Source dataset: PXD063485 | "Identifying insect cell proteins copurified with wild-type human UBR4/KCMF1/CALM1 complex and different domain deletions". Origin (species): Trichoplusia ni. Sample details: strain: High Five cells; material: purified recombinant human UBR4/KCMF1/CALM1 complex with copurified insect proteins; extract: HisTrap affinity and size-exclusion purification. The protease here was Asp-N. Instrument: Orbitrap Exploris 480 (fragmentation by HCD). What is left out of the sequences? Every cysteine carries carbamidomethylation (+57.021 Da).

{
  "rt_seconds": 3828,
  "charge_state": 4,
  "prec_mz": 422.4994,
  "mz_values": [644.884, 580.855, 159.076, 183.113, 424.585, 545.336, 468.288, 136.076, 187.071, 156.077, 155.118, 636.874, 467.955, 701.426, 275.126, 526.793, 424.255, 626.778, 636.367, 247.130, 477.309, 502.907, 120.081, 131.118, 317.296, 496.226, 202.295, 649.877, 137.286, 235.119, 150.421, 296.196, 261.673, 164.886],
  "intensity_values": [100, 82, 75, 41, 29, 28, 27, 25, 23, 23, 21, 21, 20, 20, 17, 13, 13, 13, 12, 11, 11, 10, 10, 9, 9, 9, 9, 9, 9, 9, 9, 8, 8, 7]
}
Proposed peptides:
  DAVLQAHVLRGPRALA	90%
Modifications: none
Elemental formula: C74H127N25O20
Monoisotopic mass: 1685.9689 Da
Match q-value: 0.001
Protein: Telomerase-binding protein EST1A isoform X1 (LOC113506987, A0A7E5WZL5)
Protein's organism: Trichoplusia ni
Order taken from the database: D1-A2, H7-A16
Fragment annotation: 644.884: y(12)^2+, 580.855: y(11)^2+, 159.076: a(2), 545.336: y(10)^2+, 468.288: y(9)-NH3^2+, 187.071: b(2), 467.955: y(13)^3+, 701.426: y(13)^2+, 636.367: y(12)-NH3^2+